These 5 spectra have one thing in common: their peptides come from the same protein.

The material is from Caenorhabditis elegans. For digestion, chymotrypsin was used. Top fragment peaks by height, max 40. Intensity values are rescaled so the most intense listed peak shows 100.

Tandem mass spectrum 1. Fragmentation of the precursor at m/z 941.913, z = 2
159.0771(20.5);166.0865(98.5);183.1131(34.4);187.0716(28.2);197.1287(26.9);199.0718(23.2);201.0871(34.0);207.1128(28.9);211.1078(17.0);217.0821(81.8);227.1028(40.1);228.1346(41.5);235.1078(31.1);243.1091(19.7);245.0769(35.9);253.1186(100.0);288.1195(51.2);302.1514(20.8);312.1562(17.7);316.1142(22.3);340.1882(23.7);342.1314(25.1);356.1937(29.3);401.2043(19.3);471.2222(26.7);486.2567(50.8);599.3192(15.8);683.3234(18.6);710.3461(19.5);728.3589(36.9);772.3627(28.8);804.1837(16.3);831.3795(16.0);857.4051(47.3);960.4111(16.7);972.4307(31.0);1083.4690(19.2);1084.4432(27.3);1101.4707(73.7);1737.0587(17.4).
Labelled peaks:
mz,ion
253.1186,y2
166.0865,y1
217.0821,int. TD
1101.4707,b9
288.1195,int. TDA
857.4051,b7
228.1346,b2
728.3589,b6
245.0769,int. ED
201.0871,int. AE
235.1078,y2-H2O
972.4307,b8
356.1937,b3
187.0716,int. DA
1084.4432,b9-NH3
471.2222,b4
199.0718,int. TD-H2O
316.1142,int. DAE
159.0771,int. DA-CO
243.1091,int. NQ
710.3461,b6-H2O
401.2043,int. LTDA
1083.4690,b9-H2O
211.1078,b2-NH3
599.3192,b5
Putative peptide: LNQDKEEDELTDAESF
Estimated confidence: 99%
Competing matches: n/a

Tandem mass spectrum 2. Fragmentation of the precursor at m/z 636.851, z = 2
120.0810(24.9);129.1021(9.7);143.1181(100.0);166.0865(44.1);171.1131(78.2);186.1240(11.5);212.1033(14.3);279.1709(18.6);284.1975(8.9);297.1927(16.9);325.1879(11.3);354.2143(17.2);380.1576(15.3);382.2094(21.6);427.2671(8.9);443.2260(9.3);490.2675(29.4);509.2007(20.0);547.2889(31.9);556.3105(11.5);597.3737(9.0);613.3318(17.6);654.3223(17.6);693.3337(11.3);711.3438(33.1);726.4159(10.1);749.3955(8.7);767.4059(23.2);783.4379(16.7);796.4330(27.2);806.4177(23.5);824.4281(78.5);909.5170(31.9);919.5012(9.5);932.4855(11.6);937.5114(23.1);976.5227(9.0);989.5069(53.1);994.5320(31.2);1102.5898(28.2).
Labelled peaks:
mz,ion
143.1181,a2
171.1131,b2
989.5069,y10
166.0865,y1
909.5170,a10
547.2889,y6
994.5320,b11
490.2675,y5
1102.5898,y11
120.0810,Imm-F
937.5114,b10
279.1709,y2
783.4379,b8
212.1033,int. GPG
932.4855,y9
186.1240,int. GK
325.1879,int. PGGL
726.4159,b7
919.5012,b10-H2O
443.2260,int. GKQE
976.5227,b11-H2O
597.3737,b6
284.1975,b3
427.2671,int. IGKQ
Putative peptide: AVIGKQEGPGGLF
Estimated confidence: 99%
Competing matches: n/a

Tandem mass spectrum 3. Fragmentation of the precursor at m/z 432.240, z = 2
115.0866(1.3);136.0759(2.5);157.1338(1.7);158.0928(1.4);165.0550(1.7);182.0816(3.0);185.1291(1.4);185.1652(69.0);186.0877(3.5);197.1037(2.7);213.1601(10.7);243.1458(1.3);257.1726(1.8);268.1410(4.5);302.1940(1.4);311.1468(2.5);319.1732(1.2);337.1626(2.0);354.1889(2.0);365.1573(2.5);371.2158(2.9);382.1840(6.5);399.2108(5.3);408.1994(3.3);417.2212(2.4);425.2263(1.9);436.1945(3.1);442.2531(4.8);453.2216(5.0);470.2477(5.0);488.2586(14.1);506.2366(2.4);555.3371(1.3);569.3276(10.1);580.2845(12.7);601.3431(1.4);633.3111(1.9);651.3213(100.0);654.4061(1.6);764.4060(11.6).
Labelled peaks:
mz,ion
651.3213,y6
185.1652,a2
580.2845,y5
764.4060,y7
213.1601,b2
399.2108,int. AGRN
186.0877,int. NA
182.0816,y1
136.0759,Imm-Y
506.2366,y4-NH3
157.1338,int. IA-CO
158.0928,int. NA-CO
185.1291,int. IA
Putative peptide: VIAGRNAY
Estimated confidence: 99%
Competing matches: n/a

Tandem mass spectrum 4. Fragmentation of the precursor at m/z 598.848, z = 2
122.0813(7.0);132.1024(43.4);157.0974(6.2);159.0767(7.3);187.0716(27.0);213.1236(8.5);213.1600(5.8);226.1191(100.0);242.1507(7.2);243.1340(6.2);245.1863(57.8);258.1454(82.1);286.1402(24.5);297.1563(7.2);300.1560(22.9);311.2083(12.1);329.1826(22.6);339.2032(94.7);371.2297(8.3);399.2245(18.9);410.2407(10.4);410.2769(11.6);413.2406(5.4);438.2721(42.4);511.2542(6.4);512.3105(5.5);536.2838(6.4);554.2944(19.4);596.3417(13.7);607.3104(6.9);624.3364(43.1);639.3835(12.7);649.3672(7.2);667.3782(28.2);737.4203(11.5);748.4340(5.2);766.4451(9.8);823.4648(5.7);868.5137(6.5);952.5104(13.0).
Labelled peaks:
mz,ion
339.2032,int. PQI
258.1454,b3
245.1863,y2
132.1024,y1
624.3364,int. PQIVGE
438.2721,int. PQIV
667.3782,b7
286.1402,int. VGE
300.1560,int. GEL
329.1826,b4
554.2944,b6
399.2245,int. IVGE
952.5104,b10
639.3835,a7
410.2407,int. LAPQ
766.4451,b8
297.1563,int. APQ
649.3672,b7-H2O
242.1507,int. GLA
868.5137,y8
536.2838,b6-H2O
823.4648,b9
512.3105,y5-H2O
413.2406,y4-H2O
748.4340,b8-H2O
Putative peptide: SGLAPQIVGELL
Estimated confidence: 99%
Competing matches: n/a

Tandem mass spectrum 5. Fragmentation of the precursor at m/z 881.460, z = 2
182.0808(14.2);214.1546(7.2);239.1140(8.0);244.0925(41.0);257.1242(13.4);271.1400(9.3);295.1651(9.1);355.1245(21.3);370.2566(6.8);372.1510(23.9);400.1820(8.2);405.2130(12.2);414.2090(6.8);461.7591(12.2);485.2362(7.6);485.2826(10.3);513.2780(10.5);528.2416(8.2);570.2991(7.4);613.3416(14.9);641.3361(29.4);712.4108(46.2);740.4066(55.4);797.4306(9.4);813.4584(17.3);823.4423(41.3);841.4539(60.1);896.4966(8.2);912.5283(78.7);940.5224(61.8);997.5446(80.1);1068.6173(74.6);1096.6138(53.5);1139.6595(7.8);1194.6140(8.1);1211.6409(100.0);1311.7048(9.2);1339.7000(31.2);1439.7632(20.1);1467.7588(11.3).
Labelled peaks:
mz,ion
1211.6409,b12
997.5446,b10
912.5283,a9
1068.6173,a11
940.5224,b9
841.4539,b8
740.4066,b7
1096.6138,b11
712.4108,a7
823.4423,b8-H2O
244.0925,int. DQ
1339.7000,b13
641.3361,b6
372.1510,int. DQQ
1439.7632,a14
813.4584,a8
613.3416,a6
182.0808,y1
257.1242,int. QQ
461.7591,b9-H2O(2+)
405.2130,y3-H2O
1467.7588,b14
513.2780,b4
485.2826,a4
1311.7048,a13
295.1651,y2
400.1820,int. GVDQ
1194.6140,b12-NH3
485.2362,int. DQQL
570.2991,b5
414.2090,b3
Putative peptide: REQVGAVTVGVDQQLY
Estimated confidence: 99%
Competing matches: n/a

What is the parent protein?
Mitochondrial carrier (mtch-1, H2KYJ5).

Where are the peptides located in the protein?
VIAGRNAY (60-67), LNQDKEEDELTDAESF (125-140), AVIGKQEGPGGLF (190-202), SGLAPQIVGELL (203-214), REQVGAVTVGVDQQLY (320-335).

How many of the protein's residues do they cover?
They cover 65 of 342 residues (19%).